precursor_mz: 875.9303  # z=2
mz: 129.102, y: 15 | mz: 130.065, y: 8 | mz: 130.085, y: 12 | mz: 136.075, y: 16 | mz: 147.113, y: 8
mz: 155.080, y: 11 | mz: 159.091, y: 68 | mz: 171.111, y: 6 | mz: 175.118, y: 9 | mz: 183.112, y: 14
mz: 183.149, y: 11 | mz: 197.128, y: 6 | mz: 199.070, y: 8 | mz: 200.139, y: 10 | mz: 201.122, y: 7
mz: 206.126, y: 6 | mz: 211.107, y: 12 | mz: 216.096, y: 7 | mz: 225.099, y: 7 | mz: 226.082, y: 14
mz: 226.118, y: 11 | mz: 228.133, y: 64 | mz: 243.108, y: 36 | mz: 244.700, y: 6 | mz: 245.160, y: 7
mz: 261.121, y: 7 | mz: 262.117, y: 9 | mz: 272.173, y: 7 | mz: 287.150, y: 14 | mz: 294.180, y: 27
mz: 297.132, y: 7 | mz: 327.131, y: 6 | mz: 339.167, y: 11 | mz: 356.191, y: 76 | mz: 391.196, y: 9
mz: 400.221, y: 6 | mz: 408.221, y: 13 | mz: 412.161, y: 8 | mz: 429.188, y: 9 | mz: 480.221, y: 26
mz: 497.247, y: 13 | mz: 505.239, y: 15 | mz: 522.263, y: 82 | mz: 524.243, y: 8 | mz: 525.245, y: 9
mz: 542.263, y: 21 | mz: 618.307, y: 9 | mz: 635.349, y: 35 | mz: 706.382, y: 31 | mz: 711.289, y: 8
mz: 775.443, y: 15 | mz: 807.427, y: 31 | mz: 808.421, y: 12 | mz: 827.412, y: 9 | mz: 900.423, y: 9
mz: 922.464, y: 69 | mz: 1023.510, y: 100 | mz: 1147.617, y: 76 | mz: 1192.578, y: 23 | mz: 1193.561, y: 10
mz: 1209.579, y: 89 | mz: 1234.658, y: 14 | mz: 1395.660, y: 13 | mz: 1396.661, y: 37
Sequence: LNQWWTN(+0.98)TAINNFK
P(correct): 98%
Modifications: deamidation on N7 | Calculated monoisotopic mass: 1749.8475 Da | Explained intensity: 66% | Bond coverage: 12 of 13 | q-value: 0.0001 | From protein: MMEL1 (MEDL_17309, A0A8S3R7I6) | Organism: Mytilus edulis
Matched peaks: 129.102 -> y1-H2O | 130.085 -> y1-NH3 | 147.113 -> y1 | 159.091 -> imm(W) | 200.139 -> a2 | 211.107 -> b2-NH3 | 228.133 -> b2 | 243.108 -> internal-NQ | 262.117 -> internal-NF | 294.180 -> y2 | 339.167 -> b3-NH3 | 356.191 -> b3 | 391.196 -> y3-NH3 | 408.221 -> y3 | 429.188 -> internal-NQW | 505.239 -> y4-NH3 | 522.263 -> y4 | 525.245 -> b4-NH3 | 542.263 -> b4 | 635.349 -> y5 | 706.382 -> y6 | 807.427 -> y7 | 922.464 -> y8 | 1023.510 -> y9 | 1192.578 -> y10-NH3 | 1209.579 -> y10 | 1395.660 -> y11

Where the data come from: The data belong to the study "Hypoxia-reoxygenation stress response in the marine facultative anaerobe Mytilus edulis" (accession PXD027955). The specimen is from Mytilus edulis. Digestive gland mitochondria; Pro-Q Diamond phosphoprotein enrichment; short SDS-PAGE, in-gel reduction, alkylation, trypsin digestion, StageTip cleanup; nano-LC reversed phase ESI-MS/MS on Q Exactive Plus, label-free. Recorded for this sample: material: digestive gland mitochondria; extract: phosphoprotein enrichment; treatment: normoxic control. Digestion protease: trypsin.